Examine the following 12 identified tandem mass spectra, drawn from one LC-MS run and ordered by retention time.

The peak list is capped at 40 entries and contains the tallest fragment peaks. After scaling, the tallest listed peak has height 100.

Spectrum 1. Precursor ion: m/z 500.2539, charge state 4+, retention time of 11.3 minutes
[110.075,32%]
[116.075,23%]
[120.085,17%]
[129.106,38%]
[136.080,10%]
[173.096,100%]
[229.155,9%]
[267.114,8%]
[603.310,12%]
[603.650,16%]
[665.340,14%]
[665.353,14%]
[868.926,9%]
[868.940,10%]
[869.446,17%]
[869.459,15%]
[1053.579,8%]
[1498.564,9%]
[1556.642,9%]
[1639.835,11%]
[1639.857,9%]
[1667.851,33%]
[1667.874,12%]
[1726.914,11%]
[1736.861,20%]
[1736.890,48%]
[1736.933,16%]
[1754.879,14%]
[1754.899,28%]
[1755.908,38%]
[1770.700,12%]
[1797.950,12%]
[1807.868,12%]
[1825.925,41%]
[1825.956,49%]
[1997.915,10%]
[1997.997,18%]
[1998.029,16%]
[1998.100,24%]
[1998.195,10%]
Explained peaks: y2 at 173.096, y11 2+ at 603.310, b5 at 665.353, b9 at 1053.579, b14 at 1667.851, b15 at 1754.899, b16 at 1825.925, b15-H2O at 1736.890, b15-H2O 2+ at 868.940, b15-NH3 2+ at 869.446, b16-H2O at 1807.868, a14 at 1639.857, a15 at 1726.914, a16 at 1797.950, precursor at 1998.029, b15 iso1 at 1755.908
Shortlist:
#1 KQRHDGAFLIRESESAPG, 90%
Error: -10.7 ppm
Protein match: Growth factor receptor-bound protein 2 (GRB2, P62993)
Taxon: Homo sapiens
Measured neutral mass: 1996.986 Da

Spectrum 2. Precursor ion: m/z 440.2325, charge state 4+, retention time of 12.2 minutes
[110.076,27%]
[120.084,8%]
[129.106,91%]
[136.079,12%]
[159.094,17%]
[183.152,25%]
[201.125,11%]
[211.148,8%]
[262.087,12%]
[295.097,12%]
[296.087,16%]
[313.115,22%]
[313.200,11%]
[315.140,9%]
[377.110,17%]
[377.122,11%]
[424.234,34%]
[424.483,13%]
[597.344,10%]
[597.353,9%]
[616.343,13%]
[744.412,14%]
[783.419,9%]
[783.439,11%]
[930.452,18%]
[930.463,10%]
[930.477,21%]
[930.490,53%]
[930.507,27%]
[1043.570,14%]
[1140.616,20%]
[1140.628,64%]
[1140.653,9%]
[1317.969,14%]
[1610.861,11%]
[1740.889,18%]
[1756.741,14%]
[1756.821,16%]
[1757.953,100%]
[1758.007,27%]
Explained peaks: y5 at 616.343, y6 at 744.412, y7 at 930.477, y8 at 1043.570, y9 at 1140.616, b2 at 262.087, b3 at 377.110, b13 at 1610.861, b3-CH4SO at 313.115, precursor-CH4SO 4+ at 424.234, imm W at 159.094, precursor-CH4SO 4+ iso1 at 424.483
Shortlist:
#1 M[Oxidation]NDIKPIWQRPSKE, 99%
Error: +4.5 ppm
Protein match: Endoplasmin (HSP90B1, P14625)
Taxon: Homo sapiens
Measured neutral mass: 1756.901 Da

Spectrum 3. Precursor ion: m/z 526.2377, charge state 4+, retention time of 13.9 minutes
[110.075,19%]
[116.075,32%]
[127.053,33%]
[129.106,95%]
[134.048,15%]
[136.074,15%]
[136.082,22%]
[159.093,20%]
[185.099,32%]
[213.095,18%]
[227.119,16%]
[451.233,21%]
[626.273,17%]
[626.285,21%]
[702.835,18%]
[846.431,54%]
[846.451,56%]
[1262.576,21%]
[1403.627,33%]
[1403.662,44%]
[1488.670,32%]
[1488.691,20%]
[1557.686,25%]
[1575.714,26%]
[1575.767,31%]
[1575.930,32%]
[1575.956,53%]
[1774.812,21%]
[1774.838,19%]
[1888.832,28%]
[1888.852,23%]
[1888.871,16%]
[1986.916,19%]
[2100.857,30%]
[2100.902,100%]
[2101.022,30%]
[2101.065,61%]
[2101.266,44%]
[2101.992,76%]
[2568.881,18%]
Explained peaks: y1 at 134.048, y7 at 846.431, y10 at 1262.576, y12 at 1488.670, y15 at 1774.812, y17 at 1986.916, b2 at 213.095, a2 at 185.099, imm W at 159.093
Shortlist:
#1 DPDASKPEDWDERAKIDD, 90%
Error: -0.9 ppm
Protein match: Calreticulin (CALR, P27797)
Taxon: Homo sapiens
Measured neutral mass: 2100.922 Da

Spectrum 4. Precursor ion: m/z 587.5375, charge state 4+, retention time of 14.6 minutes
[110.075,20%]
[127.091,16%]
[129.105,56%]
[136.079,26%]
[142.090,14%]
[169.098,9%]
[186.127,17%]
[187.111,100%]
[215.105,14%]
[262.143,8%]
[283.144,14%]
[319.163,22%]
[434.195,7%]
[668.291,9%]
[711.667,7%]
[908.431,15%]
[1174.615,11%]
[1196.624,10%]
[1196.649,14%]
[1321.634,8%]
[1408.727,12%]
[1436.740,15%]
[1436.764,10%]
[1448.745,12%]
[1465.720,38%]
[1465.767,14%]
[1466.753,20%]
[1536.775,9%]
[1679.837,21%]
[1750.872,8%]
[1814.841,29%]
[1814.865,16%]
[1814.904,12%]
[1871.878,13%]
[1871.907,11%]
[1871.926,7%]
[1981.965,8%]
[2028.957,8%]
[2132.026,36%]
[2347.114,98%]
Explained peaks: y2 at 262.143, y3 at 319.163, y4 at 434.195, y6 at 668.291, y19 3+ at 711.667, b2 at 215.105, b15 at 1679.837, b16 at 1750.872, b18 at 2028.957, a2 at 187.111, precursor at 2347.114, imm Y at 136.079
Shortlist:
#1 DVGPDGRLLRGHDQYAYDGKD, 90%
Error: +9.4 ppm
Protein match: HLA class I histocompatibility antigen, B alpha chain (HLA-B, P01889)
Taxon: Homo sapiens
Measured neutral mass: 2346.121 Da

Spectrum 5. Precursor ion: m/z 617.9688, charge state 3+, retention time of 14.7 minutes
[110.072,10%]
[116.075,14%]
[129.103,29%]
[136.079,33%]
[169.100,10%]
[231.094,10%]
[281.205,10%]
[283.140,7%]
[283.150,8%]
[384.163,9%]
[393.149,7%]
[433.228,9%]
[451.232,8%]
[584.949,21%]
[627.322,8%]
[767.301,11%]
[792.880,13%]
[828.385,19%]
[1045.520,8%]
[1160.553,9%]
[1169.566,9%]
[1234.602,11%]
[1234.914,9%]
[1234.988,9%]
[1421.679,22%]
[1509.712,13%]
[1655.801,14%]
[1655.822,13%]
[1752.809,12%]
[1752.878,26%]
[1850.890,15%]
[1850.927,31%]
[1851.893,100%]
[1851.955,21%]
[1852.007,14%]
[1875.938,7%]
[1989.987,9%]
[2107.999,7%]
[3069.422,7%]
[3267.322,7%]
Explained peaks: y10 at 1045.520, y11 at 1160.553, y13 at 1421.679, y14 2+ at 792.880, y15 at 1655.801, y15 2+ at 828.385, y16 at 1752.809, y16 3+ at 584.949, precursor at 1851.893
Shortlist:
#1 VPAYFNDAQRQATKDAG, 90%
Error: -3.5 ppm
Protein match: Endoplasmic reticulum chaperone BiP (HSPA5, P11021)
Taxon: Homo sapiens
Measured neutral mass: 1850.885 Da

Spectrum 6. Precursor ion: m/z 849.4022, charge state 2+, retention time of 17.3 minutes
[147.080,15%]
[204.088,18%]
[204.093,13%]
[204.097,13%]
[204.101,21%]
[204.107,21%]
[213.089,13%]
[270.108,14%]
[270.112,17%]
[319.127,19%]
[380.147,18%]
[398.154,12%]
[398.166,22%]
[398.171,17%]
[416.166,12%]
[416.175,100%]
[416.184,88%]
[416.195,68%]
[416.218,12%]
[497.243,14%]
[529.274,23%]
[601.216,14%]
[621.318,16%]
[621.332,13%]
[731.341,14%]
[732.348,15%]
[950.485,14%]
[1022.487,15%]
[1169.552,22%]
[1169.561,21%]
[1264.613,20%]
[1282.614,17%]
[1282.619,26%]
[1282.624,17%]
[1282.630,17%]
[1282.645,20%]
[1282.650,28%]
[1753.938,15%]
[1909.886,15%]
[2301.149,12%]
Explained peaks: y1 at 147.080, y2 at 204.097, y3 at 319.127, y4 at 416.175, y5 at 529.274, b11 at 1169.552, b12 at 1282.614, y4-H2O at 398.166, b10-H2O at 1022.487, b12-H2O at 1264.613, PDG internal at 270.112, SYE internal at 380.147
Shortlist:
#1 ASSSSLEKSYELPDGQ, 90%
Error: +6.3 ppm
Measured neutral mass: 1696.790 Da

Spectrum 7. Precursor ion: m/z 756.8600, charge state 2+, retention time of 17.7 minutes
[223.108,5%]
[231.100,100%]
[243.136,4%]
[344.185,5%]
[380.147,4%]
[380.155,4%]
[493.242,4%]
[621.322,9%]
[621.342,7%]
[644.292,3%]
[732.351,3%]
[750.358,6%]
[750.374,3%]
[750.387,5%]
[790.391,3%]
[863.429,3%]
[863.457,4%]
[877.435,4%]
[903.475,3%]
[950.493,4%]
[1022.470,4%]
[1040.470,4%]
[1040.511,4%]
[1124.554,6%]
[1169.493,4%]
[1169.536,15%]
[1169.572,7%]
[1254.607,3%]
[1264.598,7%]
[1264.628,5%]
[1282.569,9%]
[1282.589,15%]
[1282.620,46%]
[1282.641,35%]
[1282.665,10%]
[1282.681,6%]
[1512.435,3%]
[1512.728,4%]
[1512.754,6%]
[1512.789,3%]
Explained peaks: y2 at 231.100, y3 at 344.185, b8 at 790.391, b9 at 877.435, b10 at 1040.470, b11 at 1169.536, b12 at 1282.620, b7-H2O at 644.292, b10-H2O at 1022.470, b12-H2O at 1264.598, precursor at 1512.728, LE internal at 243.136, SYE internal at 380.147
Shortlist:
#1 ASSSSLEKSYELPD, 90%
Error: +4.2 ppm
Measured neutral mass: 1511.705 Da

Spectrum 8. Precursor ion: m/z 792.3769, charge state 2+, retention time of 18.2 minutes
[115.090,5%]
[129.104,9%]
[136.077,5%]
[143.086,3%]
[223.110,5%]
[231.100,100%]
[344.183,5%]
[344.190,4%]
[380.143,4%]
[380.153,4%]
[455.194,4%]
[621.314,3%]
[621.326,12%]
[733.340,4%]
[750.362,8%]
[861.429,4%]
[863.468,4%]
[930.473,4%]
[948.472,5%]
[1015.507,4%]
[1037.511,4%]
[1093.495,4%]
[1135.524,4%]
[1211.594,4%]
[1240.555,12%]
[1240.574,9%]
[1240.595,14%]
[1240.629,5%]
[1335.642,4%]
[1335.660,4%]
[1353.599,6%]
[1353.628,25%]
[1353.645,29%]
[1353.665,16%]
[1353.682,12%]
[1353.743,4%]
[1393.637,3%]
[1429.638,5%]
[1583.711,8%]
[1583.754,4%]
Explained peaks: y2 at 231.100, y3 at 344.183, b2 at 143.086, b8 at 733.340, b9 at 861.429, b10 at 948.472, b12 at 1240.574, b13 at 1353.645, b10-H2O at 930.473, b11-H2O at 1093.495, b13-H2O at 1335.642, a2 at 115.090, precursor at 1583.754, SYE internal at 380.143, imm Y at 136.077
Shortlist:
#1 AASSSSLEKSYELPD, 90%
Error: +1.9 ppm
Measured neutral mass: 1582.739 Da

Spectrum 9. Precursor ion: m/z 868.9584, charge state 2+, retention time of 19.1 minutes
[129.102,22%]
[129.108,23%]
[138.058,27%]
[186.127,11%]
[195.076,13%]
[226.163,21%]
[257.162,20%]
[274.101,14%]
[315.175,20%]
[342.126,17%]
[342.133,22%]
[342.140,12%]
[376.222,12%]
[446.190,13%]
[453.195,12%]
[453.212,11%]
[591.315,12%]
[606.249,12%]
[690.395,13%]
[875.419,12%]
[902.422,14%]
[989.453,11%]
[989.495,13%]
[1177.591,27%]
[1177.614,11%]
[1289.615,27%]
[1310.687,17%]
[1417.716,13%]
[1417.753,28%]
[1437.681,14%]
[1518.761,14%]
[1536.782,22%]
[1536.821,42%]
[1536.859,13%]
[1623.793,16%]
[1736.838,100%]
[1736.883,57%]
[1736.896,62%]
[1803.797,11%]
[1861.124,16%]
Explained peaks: y4 at 376.222, y6 at 591.315, y7 at 690.395, y12 at 1310.687, y14 at 1536.782, y15 at 1623.793, y11-H2O at 1177.614, y14-H2O at 1518.761, precursor at 1736.896
Shortlist:
#1 LSPEDYTLKVSQAGKT, 90%
Error: +1.7 ppm
Protein match: Cathepsin D (CTSD, P07339)
Taxon: Homo sapiens
Measured neutral mass: 1735.902 Da

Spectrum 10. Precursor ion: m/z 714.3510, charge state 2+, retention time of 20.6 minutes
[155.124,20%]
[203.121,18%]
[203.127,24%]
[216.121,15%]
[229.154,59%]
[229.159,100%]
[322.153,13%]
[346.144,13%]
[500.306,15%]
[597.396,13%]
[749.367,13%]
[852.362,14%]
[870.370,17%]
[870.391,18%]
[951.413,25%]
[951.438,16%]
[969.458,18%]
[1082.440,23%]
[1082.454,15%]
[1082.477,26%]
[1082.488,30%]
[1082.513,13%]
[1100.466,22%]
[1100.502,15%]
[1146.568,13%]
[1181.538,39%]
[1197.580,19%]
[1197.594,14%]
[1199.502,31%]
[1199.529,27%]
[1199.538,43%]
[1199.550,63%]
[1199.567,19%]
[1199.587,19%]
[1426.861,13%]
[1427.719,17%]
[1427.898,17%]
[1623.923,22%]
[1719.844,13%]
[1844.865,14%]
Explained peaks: y2 at 229.154, y12 at 1197.580, b3 at 346.144, b11 at 1100.466, b12 at 1199.538, b11-H2O at 1082.454, b12-H2O at 1181.538, a2 at 203.121
Shortlist:
#1 VMDSGDGVTHTVPI, 90%
Error: +7.9 ppm
Measured neutral mass: 1426.687 Da

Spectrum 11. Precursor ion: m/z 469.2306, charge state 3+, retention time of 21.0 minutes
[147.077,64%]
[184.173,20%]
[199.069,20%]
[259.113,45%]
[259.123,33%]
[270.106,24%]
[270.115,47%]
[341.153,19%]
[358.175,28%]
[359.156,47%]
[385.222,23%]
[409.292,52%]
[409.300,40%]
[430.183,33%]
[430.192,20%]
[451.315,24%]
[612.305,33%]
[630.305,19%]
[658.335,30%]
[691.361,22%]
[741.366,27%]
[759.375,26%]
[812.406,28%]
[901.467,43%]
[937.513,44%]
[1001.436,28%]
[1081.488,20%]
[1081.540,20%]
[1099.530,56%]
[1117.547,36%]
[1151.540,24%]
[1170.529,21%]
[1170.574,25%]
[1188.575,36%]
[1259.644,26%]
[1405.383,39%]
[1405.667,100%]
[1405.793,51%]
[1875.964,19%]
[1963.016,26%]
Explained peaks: y1 at 147.077, b3 at 385.222, b5 at 658.335, b6 at 759.375, b8 at 901.467, b10 at 1117.547, b11 at 1188.575, b12 at 1259.644, b12 2+ at 630.305, b6-H2O at 741.366, b7-H2O at 812.406, b10-H2O at 1099.530, b11-H2O at 1170.574, precursor at 1405.667, TAAD internal at 359.156
Shortlist:
#1 DLRSWTAADTAAQ, 99%
Error: +4.7 ppm
Measured neutral mass: 1404.670 Da

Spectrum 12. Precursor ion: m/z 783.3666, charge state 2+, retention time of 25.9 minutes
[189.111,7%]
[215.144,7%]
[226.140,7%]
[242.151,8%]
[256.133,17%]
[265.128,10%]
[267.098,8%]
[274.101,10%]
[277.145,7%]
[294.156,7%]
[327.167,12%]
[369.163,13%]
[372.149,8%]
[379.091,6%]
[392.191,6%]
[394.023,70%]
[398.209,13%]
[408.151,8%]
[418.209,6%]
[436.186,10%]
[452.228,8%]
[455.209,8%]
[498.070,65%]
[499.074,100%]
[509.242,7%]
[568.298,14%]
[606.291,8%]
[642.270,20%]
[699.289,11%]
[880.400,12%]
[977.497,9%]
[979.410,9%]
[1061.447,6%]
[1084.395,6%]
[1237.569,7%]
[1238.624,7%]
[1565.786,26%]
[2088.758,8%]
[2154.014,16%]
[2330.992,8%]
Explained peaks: y7 at 642.270, y8 at 699.289, b3 at 256.133, b4 at 327.167, b5 at 398.209, b6 at 455.209, b7 at 568.298
Shortlist:
#1 [Acetyl]-AAAAAGLGGGGAGPGPEAGD, 90%
Error: +4.4 ppm
Protein match: 40-kDa huntingtin-associated protein (F8A1, P23610)
Taxon: Homo sapiens
Measured neutral mass: 1564.719 Da

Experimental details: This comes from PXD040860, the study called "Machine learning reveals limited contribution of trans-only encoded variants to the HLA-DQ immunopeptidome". Sample species: Homo sapiens. Recorded for this sample: run type: fraction series; strain: IHW09100; material: HLA-homozygous B lymphoblastoid cells; medium: RPMI with 15% fetal bovine serum and sodium pyruvate; extract: HLA-DQ-bound peptides (SPVL3 antibody affinity eluate); fraction: RP-HPLC fraction 19. Enzyme: none (no digestion step). MS used: TripleTOF 5600.